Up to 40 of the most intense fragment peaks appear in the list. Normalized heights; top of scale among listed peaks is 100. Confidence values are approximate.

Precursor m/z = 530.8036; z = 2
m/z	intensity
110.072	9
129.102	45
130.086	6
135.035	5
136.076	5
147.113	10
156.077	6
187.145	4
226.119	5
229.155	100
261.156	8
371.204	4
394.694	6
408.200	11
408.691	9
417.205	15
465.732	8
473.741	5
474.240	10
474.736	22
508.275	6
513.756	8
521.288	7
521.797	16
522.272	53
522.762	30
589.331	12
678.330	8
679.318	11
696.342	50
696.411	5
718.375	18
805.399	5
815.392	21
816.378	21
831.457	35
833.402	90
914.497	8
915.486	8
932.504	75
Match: KTIESLQNK (0.99)
Molecular formula: C45H81N13O16
Calculated monoisotopic mass: 1059.5924 Da
Cleavages seen: 6 of 8
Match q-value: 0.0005
Fragment matches: 147.11 = y1, 261.16 = y2, 589.33 = y5, 718.38 = y6, 831.46 = y7, 932.50 = y8, 914.50 = b8, 129.10 = y1-H2O, 130.09 = y1-NH3, 371.20 = y3-H2O, 915.49 = y8-NH3, 521.80 = precursor-H2O++

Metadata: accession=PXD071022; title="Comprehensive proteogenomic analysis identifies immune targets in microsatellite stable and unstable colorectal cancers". Organism: Homo sapiens. Sample details: material: primary tumor tissue (colon); clinical group: gastrointestinal stromal tumor; extract: HLA class I peptides (W6/32 immunoprecipitation). Proteolytic digestion was not part of the sample preparation. Which instrument? Orbitrap Ascend.